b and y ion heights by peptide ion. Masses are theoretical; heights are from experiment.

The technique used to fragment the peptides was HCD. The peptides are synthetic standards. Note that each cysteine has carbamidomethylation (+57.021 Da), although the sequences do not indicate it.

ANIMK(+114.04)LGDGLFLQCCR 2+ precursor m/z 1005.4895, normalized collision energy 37
175.119 | 110 = y1;
186.087 | 739 = b2;
299.171 | 440 = b3;
335.150 | 100 = y2;
430.212 | 90 = b4;
495.180 | 100 = y3;
623.239 | 220 = y4;
736.323 | 210 = y5;
758.403 | 60 = b13^2+;
883.391 | 240 = y6;
996.475 | 60 = y7;
1053.497 | 999 = y8;
1168.524 | 200 = y9;
1225.545 | 999 = y10;
1338.629 | 739 = y11;
1580.767 | 110 = y12

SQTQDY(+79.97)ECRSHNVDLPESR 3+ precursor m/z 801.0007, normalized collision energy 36
175.119 | 250 = y1;
216.098 | 659 = b2;
262.151 | 679 = y2;
317.146 | 140 = b3;
488.246 | 410 = y4;
601.330 | 999 = y5;
655.334 | 30 = y11^2+;
716.357 | 230 = y6;
735.349 | 120 = y12^2+;
799.871 | 60 = y13^2+;
815.426 | 80 = y7;
921.385 | 150 = y14^2+;
929.469 | 200 = y8;
978.899 | 200 = y15^2+;
1066.528 | 50 = y9;
1093.452 | 140 = y17^2+;
1153.560 | 50 = y10

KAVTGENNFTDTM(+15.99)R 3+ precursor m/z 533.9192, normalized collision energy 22
175.119 | 20 = y1;
269.618 | 10 = y4^2+;
320.142 | 120 = y5^2+;
322.154 | 30 = y2;
350.685 | 30 = b7^2+;
393.676 | 120 = y6^2+;
407.706 | 130 = b8^2+;
423.202 | 140 = y3;
450.698 | 70 = y7^2+;
481.241 | 210 = b9^2+;
531.764 | 130 = b10^2+;
538.229 | 709 = y4;
639.277 | 999 = y5;
700.362 | 280 = b7;
786.345 | 150 = y6;
814.405 | 529 = b8;
900.388 | 40 = y7;
961.474 | 100 = b9

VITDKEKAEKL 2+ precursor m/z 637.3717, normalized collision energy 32
132.102 | 50 = y1;
213.160 | 420 = b2;
260.197 | 230 = y2;
314.207 | 70 = b3;
389.239 | 50 = y3;
423.258 | 70 = y7^2+;
460.277 | 80 = y4;
531.295 | 619 = y9^2+;
571.824 | 480 = b10^2+;
587.838 | 190 = y10^2+;
686.372 | 60 = b6;
717.414 | 120 = y6;
814.467 | 70 = b7;
885.504 | 80 = b8;
960.536 | 190 = y8;
1014.547 | 260 = b9;
1061.584 | 999 = y9;
1174.668 | 60 = y10